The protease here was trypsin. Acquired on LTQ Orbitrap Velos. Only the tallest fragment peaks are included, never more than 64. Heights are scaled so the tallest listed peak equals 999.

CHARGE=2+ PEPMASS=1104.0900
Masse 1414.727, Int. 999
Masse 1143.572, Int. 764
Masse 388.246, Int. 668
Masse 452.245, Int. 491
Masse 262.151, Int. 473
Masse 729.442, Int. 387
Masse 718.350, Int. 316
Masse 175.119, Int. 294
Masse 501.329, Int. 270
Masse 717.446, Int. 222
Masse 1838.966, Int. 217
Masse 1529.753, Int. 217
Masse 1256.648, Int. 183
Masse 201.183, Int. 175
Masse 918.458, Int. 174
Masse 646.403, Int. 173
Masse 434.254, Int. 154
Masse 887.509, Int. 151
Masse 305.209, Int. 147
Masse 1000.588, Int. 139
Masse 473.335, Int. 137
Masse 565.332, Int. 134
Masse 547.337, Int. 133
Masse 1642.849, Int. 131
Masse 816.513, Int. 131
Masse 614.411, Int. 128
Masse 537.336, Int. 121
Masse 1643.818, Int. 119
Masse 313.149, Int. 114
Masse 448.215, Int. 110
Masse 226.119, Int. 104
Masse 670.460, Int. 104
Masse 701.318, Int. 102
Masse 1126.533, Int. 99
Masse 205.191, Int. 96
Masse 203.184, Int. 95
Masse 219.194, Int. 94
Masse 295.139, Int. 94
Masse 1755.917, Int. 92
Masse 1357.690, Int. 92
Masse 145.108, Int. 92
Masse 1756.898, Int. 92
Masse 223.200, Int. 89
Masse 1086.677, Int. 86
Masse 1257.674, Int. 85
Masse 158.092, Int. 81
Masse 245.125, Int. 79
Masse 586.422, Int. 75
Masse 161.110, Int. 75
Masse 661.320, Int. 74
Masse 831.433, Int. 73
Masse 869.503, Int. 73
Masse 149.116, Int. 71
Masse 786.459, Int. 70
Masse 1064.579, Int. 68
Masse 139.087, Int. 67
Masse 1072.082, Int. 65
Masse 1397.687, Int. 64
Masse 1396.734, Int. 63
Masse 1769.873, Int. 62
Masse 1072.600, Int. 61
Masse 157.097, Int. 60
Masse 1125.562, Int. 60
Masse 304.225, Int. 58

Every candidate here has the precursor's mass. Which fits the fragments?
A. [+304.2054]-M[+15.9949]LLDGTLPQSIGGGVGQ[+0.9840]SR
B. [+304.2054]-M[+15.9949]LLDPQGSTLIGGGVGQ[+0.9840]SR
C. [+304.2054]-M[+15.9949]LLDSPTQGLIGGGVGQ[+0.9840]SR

A - [+304.2054]-M[+15.9949]LLDGTLPQSIGGGVGQ[+0.9840]SR. Matches (b and y ions) = 17 for A, 12 for B and 12 for C.

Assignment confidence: confident
Peak labels:
y15+	1414.73
y12+	1143.57
b1+	452.25
y2+	262.15
b4-CH4SO+	729.44
y8+	718.35
y1+	175.12
y16+	1529.75
y13+	1256.65
y10+	918.46
b6-CH4SO+	887.51
b2+	565.33
y17+	1642.85
a2+	537.34
int. PQS	313.15
y4+	448.22
int. PQ	226.12
y8-NH3+	701.32
y12-NH3+	1126.53
int. PQS-H2O	295.14
y18+	1755.92
y14+	1357.69
y1-NH3+	158.09
y2-NH3+	245.13
y7+	661.32
y9+	831.43
b7+	1064.58
prec-CH4SO++	1072.08
y15-NH3+	1397.69
y15-H2O+	1396.73
int. GV	157.10
y12-H2O+	1125.56